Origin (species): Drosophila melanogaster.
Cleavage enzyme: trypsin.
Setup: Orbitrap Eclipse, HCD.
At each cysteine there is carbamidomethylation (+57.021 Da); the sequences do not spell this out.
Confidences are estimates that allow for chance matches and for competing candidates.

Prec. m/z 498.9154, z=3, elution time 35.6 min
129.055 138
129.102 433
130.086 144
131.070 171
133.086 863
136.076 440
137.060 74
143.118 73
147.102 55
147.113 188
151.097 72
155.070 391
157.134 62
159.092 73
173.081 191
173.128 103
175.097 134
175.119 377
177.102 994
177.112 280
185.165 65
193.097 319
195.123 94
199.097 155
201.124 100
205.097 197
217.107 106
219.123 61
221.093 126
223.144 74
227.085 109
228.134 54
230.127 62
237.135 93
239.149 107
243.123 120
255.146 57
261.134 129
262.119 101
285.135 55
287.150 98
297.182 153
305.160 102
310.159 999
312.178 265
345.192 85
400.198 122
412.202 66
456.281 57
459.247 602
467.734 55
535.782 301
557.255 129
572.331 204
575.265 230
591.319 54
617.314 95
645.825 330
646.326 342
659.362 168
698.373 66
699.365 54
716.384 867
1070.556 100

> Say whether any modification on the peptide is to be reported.
Yes, specifically biotinylation on K5.

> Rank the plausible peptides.
GFGYK[+226.0776]GSIFHR
P(correct): 90%

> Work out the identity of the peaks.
{"175.119": "y1", "312.178": "y2", "459.247": "y3", "230.127": "y3^2+", "572.331": "y4", "659.362": "y5", "716.384": "y6", "1070.556": "y7", "535.782": "y7^2+", "617.314": "y8^2+", "645.825": "y9^2+", "205.097": "b2", "262.119": "b3", "698.373": "y6-18", "177.102": "a2", "173.128": "SI-28 internal", "193.097": "GY-28 internal", "201.124": "SI internal", "221.093": "GY internal", "285.135": "FH internal", "412.202": "K[+226.0776]G internal", "575.265": "GYK[+226.0776] internal", "136.076": "imm(Y)", "646.326": "y9^2+ isotope"}

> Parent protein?
Peptidyl-prolyl cis-trans isomerase (Cyp1, P25007), residues 108 to 118; number of other genes with the same peptide: 1.